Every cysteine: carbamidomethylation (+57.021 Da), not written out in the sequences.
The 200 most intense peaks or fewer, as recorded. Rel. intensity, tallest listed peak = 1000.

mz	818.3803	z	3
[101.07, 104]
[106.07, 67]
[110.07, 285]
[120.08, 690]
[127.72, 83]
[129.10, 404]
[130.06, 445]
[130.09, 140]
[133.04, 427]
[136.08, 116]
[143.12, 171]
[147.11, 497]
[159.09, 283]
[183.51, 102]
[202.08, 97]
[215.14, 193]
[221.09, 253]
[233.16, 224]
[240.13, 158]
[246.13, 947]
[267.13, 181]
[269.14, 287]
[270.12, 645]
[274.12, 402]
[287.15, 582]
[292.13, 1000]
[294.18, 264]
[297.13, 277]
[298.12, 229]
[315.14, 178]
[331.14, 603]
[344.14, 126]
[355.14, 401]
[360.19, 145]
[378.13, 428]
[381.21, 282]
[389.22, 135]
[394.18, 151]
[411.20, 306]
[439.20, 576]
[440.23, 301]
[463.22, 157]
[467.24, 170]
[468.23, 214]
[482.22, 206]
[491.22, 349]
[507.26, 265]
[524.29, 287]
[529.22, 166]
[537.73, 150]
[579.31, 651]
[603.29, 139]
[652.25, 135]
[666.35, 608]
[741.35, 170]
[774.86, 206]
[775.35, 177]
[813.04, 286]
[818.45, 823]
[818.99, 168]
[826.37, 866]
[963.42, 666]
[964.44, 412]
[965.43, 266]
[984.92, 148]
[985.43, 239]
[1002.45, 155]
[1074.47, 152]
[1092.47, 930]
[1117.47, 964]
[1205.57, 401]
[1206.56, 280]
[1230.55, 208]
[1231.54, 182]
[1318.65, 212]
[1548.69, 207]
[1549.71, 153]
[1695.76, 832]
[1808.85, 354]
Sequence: QWGLCIFDDIIEHCSPTSFK
P(correct): 0.99
Mods: only the fixed ones
Elemental formula: C110H161N27O33S2
Theoretical neutral mass: 2452.1192 Da
Explained intensity: 63%
Backbone bonds with an ion: 14 of 19
Observed mass: 2452.119 Da
Order taken from the database: Q1-W2, G3-C5, P16-T17
Fragment assignments:
ion	m/z
a1	101.07
immonium H	110.07
immonium F	120.08
y1-H2O	129.10
y1-NH3	130.09
immonium C(cam)	133.04
y1	147.11
immonium W	159.09
internal-LC-CO	246.13
internal-LC	274.12
a2	287.15
y2	294.18
b2-H2O	297.13
b2-NH3	298.12
b2	315.14
internal-GLC	331.14
internal-DDI	344.14
b3-NH3	355.14
internal-FDD	378.13
y3	381.21
b4-H2O	467.24
b4-NH3	468.23
y8++	482.22
internal-IFDD	491.22
y9-H2O++	537.73
y5	579.31
y10++	603.29
y6	666.35
y13++	774.86
y13++ isotope	775.35
y7	826.37
y8	963.42
b8-H2O	1002.45
y9-H2O	1074.47
y9	1092.47
b9-H2O	1117.47
y10	1205.57
b10-H2O	1230.55
y11	1318.65
y13	1548.69
y14	1695.76
y15	1808.85

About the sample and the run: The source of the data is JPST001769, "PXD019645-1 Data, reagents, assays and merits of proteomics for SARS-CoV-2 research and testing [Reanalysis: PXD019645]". The enzyme used for digestion was trypsin. Spectrometer: Orbitrap Fusion Lumos.